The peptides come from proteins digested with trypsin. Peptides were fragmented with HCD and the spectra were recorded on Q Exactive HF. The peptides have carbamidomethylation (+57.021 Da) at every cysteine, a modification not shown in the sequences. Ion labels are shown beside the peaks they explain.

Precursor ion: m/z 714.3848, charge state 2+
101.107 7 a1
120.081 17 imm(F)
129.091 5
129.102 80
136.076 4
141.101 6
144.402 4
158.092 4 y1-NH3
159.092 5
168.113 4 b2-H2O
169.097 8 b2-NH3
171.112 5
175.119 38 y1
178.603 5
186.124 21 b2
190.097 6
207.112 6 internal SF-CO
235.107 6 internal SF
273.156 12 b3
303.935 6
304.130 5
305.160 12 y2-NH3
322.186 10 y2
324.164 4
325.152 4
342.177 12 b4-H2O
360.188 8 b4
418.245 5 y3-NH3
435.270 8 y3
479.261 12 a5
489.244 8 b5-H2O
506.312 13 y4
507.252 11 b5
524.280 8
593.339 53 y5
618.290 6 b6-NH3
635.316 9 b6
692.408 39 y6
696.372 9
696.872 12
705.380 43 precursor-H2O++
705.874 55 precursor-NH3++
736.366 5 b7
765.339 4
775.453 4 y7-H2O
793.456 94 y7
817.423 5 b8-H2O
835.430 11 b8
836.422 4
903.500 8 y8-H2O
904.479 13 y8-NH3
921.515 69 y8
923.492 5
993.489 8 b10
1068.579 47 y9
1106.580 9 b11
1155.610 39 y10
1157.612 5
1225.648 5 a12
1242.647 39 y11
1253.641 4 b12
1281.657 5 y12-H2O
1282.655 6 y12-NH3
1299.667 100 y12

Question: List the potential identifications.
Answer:
1. KGSSFQTVSALFR	99%

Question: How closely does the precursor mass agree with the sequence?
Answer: Against the calculated m/z of 714.3857, the error is -1.3 ppm.

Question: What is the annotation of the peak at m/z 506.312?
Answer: Ion: y4. m/z: 506.312. Corresponds to the last 4 residues (ALFR), charge 1+.

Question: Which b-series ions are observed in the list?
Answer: b2, b3, b4, b5, b6, b7, b8, b10, b11 and b12.